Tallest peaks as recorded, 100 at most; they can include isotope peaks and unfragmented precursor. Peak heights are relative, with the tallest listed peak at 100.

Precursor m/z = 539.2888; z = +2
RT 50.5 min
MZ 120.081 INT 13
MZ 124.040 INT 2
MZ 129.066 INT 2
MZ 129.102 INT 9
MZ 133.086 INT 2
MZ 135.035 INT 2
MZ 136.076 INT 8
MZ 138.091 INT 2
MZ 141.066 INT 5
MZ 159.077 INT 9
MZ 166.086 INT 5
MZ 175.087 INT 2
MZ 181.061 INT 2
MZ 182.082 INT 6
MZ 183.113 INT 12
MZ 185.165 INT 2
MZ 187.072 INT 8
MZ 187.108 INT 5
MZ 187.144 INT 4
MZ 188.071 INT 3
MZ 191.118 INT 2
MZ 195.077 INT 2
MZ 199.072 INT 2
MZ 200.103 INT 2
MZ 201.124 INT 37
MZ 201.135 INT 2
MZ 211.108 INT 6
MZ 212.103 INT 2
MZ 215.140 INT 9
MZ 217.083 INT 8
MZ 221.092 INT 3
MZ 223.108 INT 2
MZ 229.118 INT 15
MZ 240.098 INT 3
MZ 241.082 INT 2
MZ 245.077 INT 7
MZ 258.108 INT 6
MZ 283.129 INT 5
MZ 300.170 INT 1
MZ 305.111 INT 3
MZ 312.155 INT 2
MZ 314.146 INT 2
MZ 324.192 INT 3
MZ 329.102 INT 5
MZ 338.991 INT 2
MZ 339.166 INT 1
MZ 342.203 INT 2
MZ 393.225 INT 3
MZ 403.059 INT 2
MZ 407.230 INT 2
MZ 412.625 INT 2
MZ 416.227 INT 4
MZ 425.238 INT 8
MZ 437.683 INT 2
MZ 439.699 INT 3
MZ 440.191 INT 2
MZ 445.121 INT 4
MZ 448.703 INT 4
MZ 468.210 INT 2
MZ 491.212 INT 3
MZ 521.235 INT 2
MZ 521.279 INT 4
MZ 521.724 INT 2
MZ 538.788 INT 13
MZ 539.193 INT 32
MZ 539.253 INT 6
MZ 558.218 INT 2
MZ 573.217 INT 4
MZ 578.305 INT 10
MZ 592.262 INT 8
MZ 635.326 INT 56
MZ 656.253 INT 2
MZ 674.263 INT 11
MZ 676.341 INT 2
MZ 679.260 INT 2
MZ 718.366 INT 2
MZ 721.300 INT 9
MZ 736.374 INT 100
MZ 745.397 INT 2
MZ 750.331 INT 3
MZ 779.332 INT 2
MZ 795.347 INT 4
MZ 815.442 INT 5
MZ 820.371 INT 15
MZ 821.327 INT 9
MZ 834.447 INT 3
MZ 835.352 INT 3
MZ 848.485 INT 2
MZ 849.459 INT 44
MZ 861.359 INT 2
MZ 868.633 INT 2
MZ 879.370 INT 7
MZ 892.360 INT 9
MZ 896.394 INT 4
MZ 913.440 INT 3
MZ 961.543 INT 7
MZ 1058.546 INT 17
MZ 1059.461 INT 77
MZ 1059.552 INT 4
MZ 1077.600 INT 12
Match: EVITGGQRAF
Assignment confidence: 99%
Molecular formula: C47H76N14O15
Explained intensity: 42%
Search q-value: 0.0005
Order not fixed by the main ion series: E1-V2, R8-A9
What each peak is:
mz,ion
166.086,y1
393.225,y3
521.279,y4
578.305,y5
635.326,y6
736.374,y7
849.459,y8
229.118,b2
342.203,b3
718.366,y7-H2O
416.227,y8-H2O++
211.108,b2-H2O
324.192,b3-H2O
201.124,a2
141.066,int. TG-H2O
159.077,int. TG
187.144,int. IT-CO
215.140,int. IT
120.081,imm F

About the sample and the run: Taxonomy: Homo sapiens. Recorded for this sample: material: primary tumor tissue (large intestine); clinical group: colorectal adenocarcinoma; extract: HLA class I peptides (W6/32 immunoprecipitation). Sample preparation did not include digestion with a protease. Instrument = Orbitrap Ascend.